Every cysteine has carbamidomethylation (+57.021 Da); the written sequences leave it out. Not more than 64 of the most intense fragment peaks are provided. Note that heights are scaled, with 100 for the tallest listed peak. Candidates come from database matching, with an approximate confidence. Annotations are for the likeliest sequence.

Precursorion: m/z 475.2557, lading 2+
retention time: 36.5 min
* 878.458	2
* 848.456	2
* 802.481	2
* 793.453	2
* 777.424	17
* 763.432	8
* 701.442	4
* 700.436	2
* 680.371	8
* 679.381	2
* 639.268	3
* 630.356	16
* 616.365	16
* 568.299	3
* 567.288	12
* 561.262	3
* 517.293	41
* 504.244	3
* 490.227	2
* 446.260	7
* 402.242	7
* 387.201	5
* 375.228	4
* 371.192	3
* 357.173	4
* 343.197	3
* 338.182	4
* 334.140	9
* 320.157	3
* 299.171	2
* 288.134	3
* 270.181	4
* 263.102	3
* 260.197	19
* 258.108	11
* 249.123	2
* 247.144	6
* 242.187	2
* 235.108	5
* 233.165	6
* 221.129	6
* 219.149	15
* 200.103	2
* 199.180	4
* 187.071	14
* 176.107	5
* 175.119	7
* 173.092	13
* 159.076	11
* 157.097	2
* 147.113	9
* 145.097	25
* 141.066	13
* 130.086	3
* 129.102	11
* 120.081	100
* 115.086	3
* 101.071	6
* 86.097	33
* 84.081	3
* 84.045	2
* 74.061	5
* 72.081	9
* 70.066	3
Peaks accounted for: 72.081: immonium V; 84.081: immonium K-NH3; 86.097: immonium L/I; 120.081: immonium F; 129.102: y1-H2O; 130.086: y1-NH3; 147.113: y1; 159.076: a2; 187.071: b2; 219.149: int(FV-CO); 235.108: int(DF-CO); 242.187: y2-H2O; 247.144: int(FV); 258.108: int(AAD); 260.197: y2; 263.102: int(DF); 334.140: b3; 371.192: int(AADL); 446.260: y4; 504.244: b5; 517.293: y5; 616.365: y6; 763.432: y7; 878.458: y8
Proposed sequence: ADFVAADLK (prob. 99%)
PTMs: none | Calculated monoisotopic mass: 948.4916 Da | Mass error: +5.5 ppm | Intensity explained: 60% | Cleavages seen: 7 of 8 | Protein: Short-chain dehydrogenase/reductase SDR (RAM_10280, A0A9R0NTZ2) | Taxon: Amycolatopsis mediterranei | Neutral mass: 948.497 Da | Stretches of unproven order: A6-D7

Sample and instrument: The sample analysed here came from Amycolatopsis mediterranei S699. Sample conditions: material: cells. Enzymatic digestion was performed using trypsin. Tandem mass spectra were obtained on Q Exactive.